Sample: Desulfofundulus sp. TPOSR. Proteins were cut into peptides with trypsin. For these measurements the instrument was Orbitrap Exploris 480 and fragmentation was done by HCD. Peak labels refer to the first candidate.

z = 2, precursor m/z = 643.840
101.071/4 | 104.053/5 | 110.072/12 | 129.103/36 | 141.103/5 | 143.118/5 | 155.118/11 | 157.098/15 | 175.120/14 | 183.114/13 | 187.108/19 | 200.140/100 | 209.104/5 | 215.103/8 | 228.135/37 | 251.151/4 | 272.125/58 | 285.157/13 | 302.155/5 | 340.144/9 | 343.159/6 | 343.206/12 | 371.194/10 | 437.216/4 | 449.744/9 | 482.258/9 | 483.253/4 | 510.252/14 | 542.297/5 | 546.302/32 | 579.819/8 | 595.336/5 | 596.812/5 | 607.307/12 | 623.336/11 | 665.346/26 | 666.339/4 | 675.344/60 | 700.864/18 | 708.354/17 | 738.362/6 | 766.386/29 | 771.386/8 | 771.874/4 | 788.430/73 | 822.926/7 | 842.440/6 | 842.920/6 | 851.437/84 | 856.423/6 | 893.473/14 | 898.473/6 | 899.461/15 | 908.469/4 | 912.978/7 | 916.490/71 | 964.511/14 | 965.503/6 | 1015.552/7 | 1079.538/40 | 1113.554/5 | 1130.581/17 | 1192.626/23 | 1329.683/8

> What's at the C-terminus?
Arginine, i.e. R.

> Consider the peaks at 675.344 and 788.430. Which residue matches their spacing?
The gap is 113.086, which matches leucine or isoleucine (L/I), residue mass 113.084.

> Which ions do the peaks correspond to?
175.120 = y(1), 546.302 = y(5), 675.344 = y(6), 788.430 = y(7), 916.490 = y(8), 1015.552 = y(9), 1130.581 = y(10), 157.098 = b(2), 272.125 = b(3), 371.194 = b(4), 898.473 = y(8)-H2O, 899.461 = y(8)-NH3, 449.744 = y(8)-H2O 2+, 1113.554 = y(10)-NH3, 129.103 = a(2), 101.071 = Imm-Q

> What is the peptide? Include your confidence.
GVDVQIEGNTVR 0.99

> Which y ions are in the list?
y1, y5, y6, y7, y8, y9 and y10.

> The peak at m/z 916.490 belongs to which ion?
Ion: y(8). m/z: 916.490. Corresponds to the last 8 residues (QIEGNTVR), charge 1+.

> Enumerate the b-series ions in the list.
b2, b3 and b4.